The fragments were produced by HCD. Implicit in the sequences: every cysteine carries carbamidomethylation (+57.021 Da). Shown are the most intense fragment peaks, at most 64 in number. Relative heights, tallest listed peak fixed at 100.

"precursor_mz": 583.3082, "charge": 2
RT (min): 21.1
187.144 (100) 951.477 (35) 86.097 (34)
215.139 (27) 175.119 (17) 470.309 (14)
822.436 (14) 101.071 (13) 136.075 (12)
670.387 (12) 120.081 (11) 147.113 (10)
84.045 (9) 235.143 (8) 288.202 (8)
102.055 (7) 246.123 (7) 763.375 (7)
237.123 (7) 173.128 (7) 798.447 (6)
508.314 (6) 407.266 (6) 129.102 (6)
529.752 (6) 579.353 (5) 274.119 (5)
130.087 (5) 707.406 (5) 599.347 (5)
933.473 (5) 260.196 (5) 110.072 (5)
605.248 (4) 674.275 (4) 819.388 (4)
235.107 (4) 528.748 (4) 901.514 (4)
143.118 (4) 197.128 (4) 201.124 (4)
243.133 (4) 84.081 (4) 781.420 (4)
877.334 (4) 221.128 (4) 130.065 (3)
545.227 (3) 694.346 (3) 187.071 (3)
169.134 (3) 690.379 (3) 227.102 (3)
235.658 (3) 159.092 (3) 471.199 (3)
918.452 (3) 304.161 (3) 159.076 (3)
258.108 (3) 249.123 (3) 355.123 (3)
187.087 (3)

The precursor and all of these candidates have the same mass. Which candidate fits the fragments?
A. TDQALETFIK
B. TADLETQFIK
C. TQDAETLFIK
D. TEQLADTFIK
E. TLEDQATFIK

Candidate E. Match counts for b and y ions: 4 for A, 3 for B, 4 for C, 4 for D and 9 for E.

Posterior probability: 99%
Peak assignments:
84.045 → immonium E-H2O
84.081 → immonium K-NH3
86.097 → immonium L/I
101.071 → immonium Q
102.055 → immonium E
120.081 → immonium F
129.102 → y1-H2O
130.087 → y1-NH3
147.113 → y1
187.144 → a2
197.128 → b2-H2O
215.139 → b2
221.128 → internal TF-CO
243.133 → internal LE
249.123 → internal TF
260.196 → y2
407.266 → y3
508.314 → y4
579.353 → y5
690.379 → y6-NH3
707.406 → y6
822.436 → y7
933.473 → y8-H2O
951.477 → y8